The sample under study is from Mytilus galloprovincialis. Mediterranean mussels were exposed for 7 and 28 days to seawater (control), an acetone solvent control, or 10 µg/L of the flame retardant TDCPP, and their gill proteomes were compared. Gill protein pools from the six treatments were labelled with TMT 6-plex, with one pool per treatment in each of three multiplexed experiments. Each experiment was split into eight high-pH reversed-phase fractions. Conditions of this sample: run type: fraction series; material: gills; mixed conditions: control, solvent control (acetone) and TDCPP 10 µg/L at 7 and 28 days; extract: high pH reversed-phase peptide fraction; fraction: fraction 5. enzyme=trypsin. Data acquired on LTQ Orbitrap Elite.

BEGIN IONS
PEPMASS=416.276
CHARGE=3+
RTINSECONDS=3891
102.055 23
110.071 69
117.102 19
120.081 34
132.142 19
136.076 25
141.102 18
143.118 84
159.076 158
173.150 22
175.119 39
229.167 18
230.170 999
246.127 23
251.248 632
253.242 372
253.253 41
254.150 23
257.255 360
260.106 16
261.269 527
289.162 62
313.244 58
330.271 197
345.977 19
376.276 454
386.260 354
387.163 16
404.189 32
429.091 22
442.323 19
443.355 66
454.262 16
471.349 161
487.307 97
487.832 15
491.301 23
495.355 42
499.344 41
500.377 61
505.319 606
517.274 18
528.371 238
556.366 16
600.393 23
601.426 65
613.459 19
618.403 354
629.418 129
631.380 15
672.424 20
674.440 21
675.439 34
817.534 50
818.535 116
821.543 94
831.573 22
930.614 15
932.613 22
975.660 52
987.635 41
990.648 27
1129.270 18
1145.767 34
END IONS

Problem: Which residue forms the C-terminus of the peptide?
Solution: Lysine, K.

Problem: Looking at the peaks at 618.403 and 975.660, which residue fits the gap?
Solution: For a gap of 357.257, the match is lysine (K) with a TMT 6/10/11-plex tag, with residue mass 357.258.

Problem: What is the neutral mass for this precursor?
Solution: Mass (neutral) 1245.806 Da, computed as (m/z − 1.00728) × 3.

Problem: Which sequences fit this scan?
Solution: TGLK(tmt)IEK(tmt)
Confidence: firm

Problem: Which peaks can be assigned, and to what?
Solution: 230.170 -> tag ion; 505.319 -> y(2); 376.276 -> y(1); 618.403 -> y(3); 528.371 -> int(GLK(tmt)); 159.076 -> b(2); 629.418 -> b(4); 487.307 -> y(2)-H2O; 601.426 -> a(4); 975.660 -> y(4); 1145.767 -> y(6); 600.393 -> y(3)-H2O; 102.055 -> immonium E; 254.150 -> b(3)-H2O

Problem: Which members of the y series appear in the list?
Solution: y1, y2, y3, y4 and y6.

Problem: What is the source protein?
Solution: Cilia- and flagella-associated protein 52 (MGAL_10B001366, A0A8B6F1U6), residues 351 to 357; it is shared, with other genes numbering 2.